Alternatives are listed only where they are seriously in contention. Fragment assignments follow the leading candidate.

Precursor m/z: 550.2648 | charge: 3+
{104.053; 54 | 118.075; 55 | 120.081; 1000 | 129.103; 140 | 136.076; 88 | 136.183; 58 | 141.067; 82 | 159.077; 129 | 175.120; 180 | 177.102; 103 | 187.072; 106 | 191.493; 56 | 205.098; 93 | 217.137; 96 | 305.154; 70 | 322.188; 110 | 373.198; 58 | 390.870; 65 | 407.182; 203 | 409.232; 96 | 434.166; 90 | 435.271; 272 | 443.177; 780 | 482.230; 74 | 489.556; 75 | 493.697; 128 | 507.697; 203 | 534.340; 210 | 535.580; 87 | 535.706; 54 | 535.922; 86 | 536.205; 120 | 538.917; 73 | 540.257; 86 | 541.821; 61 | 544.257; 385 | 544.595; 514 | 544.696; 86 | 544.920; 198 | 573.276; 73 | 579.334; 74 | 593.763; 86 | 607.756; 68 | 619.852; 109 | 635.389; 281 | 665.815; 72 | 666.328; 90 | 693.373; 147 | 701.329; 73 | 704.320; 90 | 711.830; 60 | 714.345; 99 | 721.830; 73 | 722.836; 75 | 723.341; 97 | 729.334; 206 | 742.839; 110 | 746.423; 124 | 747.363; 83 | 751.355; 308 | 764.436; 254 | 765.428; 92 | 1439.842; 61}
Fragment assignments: y1+ 175.120, y2+ 322.188, y3+ 435.271, y4+ 534.340, y5+ 635.389, y6+ 764.436, y9++ 544.257, y12++ 665.815, y13++ 722.836, y13+++ 482.230, y14++ 751.355, b2+ 205.098, y6-H2O+ 746.423, y14-NH3++ 742.839, b8-H2O+ 714.345, a2+ 177.102, precursor-NH3+++ 544.595, F immonium 120.081, y13++ isotope 723.341
Possible sequences:
1) FGNGSVLGDETVLFR + a calcium ion in place of two protons (+37.947 Da) (site open) (good, 90%)
Species: Acididesulfobacillus acetoxydans
Precursor neutral mass: 1647.773 Da

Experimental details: Sample source (organism): Acididesulfobacillus acetoxydans. Sample details: strain: DSM 29876; material: cells; medium: anoxic basal medium with glycerol and yeast extract; time: mid-exponential phase; treatment: nitrate as electron acceptor (20 mM nitrate). Protease used: trypsin. The fragmentation method was HCD, and the measurements were made on Orbitrap Exploris 480.